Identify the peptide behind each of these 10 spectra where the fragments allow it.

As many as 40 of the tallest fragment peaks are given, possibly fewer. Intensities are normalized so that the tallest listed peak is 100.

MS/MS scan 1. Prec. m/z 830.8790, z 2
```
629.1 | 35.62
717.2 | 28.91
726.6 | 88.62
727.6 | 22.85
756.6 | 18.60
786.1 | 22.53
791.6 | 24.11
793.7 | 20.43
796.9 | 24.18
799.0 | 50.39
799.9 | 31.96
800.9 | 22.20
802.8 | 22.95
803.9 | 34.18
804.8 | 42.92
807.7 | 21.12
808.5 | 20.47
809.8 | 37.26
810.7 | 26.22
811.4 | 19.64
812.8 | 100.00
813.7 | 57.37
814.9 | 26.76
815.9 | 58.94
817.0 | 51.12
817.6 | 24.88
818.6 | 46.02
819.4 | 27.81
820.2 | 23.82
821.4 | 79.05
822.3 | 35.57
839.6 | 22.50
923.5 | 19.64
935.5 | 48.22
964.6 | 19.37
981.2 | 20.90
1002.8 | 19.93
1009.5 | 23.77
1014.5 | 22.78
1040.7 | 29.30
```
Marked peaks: [(726.6, "y6"), (839.6, "y7 +L"), (935.5, "b8"), (1014.5, "b9-18"), (727.6, "y6 M+1")]
Call: GDDQDQYLPEPVER
How sure: 0.40
Also possible: -

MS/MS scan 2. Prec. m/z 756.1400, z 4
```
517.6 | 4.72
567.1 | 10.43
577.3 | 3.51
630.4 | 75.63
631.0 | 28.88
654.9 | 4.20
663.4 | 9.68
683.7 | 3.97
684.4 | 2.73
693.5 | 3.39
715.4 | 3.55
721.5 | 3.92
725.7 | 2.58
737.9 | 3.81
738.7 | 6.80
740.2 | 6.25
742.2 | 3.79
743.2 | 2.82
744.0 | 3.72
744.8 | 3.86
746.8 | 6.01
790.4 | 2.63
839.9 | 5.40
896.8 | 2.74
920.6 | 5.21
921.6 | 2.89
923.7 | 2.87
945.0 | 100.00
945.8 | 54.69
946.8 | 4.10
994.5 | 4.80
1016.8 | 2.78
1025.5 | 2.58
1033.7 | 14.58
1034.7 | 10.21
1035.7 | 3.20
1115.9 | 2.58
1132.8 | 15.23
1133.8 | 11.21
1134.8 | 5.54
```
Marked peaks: no ion series assigned
Call: no peptide assigned

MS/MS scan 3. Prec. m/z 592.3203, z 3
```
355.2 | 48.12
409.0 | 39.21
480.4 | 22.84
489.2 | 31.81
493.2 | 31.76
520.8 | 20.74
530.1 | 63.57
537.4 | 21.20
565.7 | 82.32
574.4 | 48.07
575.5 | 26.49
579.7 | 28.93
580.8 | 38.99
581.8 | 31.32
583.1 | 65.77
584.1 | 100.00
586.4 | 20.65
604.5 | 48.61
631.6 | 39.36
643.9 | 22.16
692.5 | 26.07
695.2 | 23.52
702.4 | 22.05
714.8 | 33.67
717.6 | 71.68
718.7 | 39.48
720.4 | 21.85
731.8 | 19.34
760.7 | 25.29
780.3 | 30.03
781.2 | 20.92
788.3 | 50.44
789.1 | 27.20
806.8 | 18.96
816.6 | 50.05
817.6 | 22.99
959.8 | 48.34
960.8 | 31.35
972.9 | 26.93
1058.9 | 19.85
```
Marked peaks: [(489.2, "y5"), (604.5, "y6 +D"), (717.6, "y7 +L"), (816.6, "y8 +V"), (409.0, "y8(2+)"), (731.8, "y14(2+)"), (788.3, "y15(2+) +I"), (959.8, "b9"), (480.4, "b9(2+)"), (1058.9, "b10 +V"), (530.1, "b10(2+)"), (643.9, "b12(2+) +LD"), (520.8, "b10-18(2+)"), (586.4, "b11(2+) or y6-18"), (718.7, "y7 M+1"), (817.6, "y8 M+1"), (960.8, "b9 M+1")]
Call: VTISKDDSIVLDGLGDK
How sure: 0.90
Also possible: -

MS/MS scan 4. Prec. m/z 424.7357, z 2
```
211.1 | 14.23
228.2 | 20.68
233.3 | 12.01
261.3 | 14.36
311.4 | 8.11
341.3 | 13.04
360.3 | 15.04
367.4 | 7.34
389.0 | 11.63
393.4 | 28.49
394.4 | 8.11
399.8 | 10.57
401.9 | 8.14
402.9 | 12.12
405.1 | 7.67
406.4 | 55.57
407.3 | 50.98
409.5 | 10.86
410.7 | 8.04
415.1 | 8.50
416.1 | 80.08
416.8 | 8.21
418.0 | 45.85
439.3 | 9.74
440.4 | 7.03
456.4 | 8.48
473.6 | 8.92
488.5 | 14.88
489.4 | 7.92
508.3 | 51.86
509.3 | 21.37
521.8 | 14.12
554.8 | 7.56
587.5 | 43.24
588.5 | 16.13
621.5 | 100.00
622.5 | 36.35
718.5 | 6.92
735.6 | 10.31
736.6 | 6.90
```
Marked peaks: [(393.4, "y3 +AFR"), (508.3, "y4 +D"), (621.5, "y5 +L"), (311.4, "y5(2+)"), (735.6, "y6 +N"), (228.2, "b2 +LN"), (341.3, "b3 +L"), (456.4, "b4 +D"), (718.5, "y6-17"), (211.1, "b2-17"), (439.3, "b4-17"), (416.1, "prec-18(2+)"), (394.4, "y3 M+1"), (509.3, "y4 M+1"), (622.5, "y5 M+1")]
Call: LNLDAFR
How sure: 0.70
Also possible: -

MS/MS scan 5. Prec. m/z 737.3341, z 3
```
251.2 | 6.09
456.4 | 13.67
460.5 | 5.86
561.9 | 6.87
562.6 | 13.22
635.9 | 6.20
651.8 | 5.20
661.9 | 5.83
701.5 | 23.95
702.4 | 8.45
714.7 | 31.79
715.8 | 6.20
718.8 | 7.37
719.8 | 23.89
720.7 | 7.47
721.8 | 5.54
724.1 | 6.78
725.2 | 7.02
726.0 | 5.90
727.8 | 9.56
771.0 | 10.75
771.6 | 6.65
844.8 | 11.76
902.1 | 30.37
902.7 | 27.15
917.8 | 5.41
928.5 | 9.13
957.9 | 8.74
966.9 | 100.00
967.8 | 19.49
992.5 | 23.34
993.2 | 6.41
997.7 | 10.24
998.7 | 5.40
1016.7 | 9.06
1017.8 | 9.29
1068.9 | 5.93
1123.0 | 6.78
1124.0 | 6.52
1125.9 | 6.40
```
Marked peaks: [(714.7, "y12(2+)"), (771.0, "y13(2+) +I"), (844.8, "y14(2+) +F"), (902.1, "y15(2+) +D"), (966.9, "y16(2+) +E"), (251.2, "a2"), (957.9, "y16-18(2+) or y16-17(2+)")]
Call: DYEDFIGELVDQFPHEEK
How sure: 0.80
Also possible: -

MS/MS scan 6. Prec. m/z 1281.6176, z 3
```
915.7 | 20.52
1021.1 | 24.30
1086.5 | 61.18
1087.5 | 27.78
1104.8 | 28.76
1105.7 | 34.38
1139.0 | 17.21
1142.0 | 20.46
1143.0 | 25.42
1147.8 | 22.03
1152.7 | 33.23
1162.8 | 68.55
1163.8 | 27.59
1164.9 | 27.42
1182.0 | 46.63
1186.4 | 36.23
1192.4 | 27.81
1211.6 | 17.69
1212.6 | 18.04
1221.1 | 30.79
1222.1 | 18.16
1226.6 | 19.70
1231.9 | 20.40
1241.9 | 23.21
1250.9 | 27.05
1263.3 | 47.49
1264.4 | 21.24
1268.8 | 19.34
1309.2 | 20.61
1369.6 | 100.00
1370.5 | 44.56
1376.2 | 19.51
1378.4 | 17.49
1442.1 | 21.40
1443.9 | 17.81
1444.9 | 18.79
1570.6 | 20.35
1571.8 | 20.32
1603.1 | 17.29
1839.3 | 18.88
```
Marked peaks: no ion series assigned
Call: unknown

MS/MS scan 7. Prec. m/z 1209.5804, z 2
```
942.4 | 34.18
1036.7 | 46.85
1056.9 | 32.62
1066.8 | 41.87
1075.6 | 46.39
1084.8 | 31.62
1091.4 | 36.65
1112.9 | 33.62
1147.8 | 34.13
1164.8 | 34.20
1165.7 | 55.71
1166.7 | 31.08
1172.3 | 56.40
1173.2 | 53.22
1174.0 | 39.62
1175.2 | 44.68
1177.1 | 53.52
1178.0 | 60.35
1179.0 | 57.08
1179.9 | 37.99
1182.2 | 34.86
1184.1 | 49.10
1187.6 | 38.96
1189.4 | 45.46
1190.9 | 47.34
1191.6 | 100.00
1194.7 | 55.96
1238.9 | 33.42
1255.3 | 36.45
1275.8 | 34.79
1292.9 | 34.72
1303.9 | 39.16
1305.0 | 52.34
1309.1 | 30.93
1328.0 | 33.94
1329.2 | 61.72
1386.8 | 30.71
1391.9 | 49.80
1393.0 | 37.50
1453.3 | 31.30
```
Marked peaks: no ion series assigned
Call: unknown

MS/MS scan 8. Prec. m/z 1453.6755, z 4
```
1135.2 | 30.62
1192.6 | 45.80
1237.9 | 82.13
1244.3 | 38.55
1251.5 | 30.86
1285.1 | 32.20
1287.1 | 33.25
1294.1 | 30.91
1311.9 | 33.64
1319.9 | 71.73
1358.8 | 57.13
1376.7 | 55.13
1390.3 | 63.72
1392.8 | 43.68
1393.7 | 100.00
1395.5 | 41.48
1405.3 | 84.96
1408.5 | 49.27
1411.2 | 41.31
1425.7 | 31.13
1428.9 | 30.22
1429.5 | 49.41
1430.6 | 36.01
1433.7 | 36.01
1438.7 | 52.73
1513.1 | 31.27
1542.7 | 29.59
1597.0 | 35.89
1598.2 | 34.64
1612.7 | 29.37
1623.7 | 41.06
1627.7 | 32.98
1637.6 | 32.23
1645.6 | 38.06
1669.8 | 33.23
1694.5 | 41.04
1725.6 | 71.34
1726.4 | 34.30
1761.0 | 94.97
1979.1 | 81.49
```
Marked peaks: no ion series assigned
Call: unidentified

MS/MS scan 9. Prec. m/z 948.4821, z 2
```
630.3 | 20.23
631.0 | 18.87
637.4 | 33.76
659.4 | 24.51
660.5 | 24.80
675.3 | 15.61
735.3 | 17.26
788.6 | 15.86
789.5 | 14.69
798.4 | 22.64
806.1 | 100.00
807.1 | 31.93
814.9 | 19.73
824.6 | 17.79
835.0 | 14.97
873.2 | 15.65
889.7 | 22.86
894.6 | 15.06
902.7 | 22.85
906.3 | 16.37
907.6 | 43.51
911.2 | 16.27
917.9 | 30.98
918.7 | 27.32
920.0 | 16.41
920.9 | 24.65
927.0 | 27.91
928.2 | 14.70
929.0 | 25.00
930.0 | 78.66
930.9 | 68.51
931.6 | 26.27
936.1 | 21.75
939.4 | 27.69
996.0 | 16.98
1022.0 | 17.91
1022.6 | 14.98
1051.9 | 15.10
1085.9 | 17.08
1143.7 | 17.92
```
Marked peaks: no ion series assigned
Call: no confident match

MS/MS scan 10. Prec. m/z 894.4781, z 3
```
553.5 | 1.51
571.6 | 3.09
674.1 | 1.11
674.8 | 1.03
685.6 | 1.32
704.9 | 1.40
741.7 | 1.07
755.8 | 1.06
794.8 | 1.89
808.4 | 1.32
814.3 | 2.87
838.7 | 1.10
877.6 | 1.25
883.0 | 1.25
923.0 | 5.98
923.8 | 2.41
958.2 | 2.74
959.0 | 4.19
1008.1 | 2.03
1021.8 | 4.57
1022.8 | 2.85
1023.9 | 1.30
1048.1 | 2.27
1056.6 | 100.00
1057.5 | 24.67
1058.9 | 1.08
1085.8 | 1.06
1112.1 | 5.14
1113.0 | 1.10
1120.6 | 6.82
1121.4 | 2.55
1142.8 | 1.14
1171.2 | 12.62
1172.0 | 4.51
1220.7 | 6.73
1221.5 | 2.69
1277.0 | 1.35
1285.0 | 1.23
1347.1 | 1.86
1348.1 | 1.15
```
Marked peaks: [(571.6, "b5")]
Call: LEVTQPVAGNYYPVNLGVYLTDKK
How sure: 0.75
Also possible: -

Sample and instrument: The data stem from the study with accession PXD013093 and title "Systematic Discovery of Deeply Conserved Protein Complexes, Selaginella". The sample originates from Selaginella moellendorffii. Cleavage enzyme: trypsin. The peptides were measured on Orbitrap Fusion Lumos. Fragment m/z values are accurate only to about 0.5.